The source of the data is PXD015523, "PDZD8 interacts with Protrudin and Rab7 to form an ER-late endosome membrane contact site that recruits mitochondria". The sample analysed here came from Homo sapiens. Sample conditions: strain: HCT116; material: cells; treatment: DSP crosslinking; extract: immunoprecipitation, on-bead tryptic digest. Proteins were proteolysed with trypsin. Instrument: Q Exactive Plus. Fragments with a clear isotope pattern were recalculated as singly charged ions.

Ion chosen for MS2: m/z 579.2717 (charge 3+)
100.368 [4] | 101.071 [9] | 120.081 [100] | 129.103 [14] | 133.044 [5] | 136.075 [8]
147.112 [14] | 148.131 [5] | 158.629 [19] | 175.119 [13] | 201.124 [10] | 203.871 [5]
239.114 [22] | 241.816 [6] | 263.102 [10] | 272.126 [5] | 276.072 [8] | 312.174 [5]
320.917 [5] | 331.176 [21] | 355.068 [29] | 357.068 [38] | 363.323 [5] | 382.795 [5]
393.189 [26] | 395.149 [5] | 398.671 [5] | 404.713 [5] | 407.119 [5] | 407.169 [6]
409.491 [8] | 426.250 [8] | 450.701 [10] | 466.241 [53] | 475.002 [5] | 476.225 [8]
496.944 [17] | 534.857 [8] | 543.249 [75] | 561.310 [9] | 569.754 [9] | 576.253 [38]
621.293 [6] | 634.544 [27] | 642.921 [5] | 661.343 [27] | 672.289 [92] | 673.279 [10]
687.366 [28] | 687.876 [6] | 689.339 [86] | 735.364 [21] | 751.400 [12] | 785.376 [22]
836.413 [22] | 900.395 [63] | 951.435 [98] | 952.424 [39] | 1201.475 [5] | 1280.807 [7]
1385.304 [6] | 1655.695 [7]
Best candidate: TRASC(+57.02)LFDIEAC(+57.02)HR (confidence 99%)
Chemical formula: C71H114N24O23S2
Share of listed intensity explained: 56%
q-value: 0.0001
Neutral mass: 1734.793 Da
Peak identities:
  175.119 y1
  312.174 y2
  543.249 y4
  272.126 y4²⁺
  672.289 y5
  785.376 y6
  393.189 y6²⁺
  900.395 y7
  450.701 y7²⁺
  576.253 b5
  689.339 b6
  836.413 b7
  951.435 b8
  476.225 b8²⁺
  661.343 a6
  263.102 internal FD
  120.081 imm. F
  133.044 imm. C(cam)